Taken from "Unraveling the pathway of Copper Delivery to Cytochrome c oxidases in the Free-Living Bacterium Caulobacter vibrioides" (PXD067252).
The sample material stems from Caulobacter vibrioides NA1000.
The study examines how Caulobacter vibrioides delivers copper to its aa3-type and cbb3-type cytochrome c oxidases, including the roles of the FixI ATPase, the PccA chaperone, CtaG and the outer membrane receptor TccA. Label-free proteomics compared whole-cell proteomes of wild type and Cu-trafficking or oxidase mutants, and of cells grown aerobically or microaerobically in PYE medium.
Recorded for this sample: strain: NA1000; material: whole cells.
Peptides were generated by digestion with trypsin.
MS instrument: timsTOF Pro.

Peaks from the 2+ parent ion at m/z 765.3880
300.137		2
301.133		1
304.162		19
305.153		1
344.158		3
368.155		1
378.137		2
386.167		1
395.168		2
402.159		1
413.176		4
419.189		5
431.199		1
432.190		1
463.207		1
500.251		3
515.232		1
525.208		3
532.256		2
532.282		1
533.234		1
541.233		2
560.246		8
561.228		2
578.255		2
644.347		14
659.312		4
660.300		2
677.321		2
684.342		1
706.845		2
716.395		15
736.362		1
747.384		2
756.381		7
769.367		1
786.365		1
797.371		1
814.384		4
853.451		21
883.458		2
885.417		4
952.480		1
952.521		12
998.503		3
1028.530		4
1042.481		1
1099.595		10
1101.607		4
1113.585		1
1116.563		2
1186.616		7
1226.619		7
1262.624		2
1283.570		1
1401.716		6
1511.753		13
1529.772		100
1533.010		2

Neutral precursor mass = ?
M = (m/z − 1.00728) × 2 = 1528.761 Da.

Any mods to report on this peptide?
The answer is no.

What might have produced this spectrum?
GANTSFVHALLDER (very high, 99%)

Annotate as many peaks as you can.
304.162 y2 | 344.158 b4 | 402.159 y3-NH3 | 413.176 b5-H2O | 419.189 y3 | 532.282 y4 | 560.246 b6-H2O | 561.228 b6-NH3 | 578.255 b6 | 644.347 y11^2 | 659.312 b7-H2O | 660.300 b7-NH3 | 677.321 b7 | 716.395 y6 | 756.381 precursor-H2O^2 | 797.371 b8-NH3 | 814.384 b8 | 853.451 y7 | 885.417 b9 | 952.521 y8 | 998.503 b10 | 1099.595 y9 | 1186.616 y10 | 1226.619 b12 | 1401.716 y12 | 1529.772 precursor

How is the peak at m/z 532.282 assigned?
That's y4 at m/z 532.282, in other words the last 4 residues (LDER), charge 1+.